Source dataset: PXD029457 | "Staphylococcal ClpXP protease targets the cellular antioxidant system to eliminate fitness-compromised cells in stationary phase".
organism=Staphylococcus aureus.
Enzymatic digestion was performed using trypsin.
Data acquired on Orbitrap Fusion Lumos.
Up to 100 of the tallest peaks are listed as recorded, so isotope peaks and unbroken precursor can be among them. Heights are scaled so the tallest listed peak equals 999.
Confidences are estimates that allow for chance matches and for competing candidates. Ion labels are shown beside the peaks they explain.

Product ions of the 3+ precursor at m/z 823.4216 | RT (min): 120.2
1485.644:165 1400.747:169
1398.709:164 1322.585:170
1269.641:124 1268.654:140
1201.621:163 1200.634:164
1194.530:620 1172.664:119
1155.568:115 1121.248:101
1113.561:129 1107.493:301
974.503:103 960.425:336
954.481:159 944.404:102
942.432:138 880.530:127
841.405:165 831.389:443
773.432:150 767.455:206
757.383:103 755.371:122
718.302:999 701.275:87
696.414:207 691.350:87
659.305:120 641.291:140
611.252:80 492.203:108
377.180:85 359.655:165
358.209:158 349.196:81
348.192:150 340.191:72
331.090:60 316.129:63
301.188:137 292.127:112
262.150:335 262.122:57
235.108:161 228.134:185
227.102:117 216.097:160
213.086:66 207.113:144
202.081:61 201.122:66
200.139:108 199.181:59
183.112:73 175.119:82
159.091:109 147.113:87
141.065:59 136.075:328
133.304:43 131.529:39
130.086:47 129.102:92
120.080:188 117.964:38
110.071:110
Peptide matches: not identified
Neutral mass: 2467.243 Da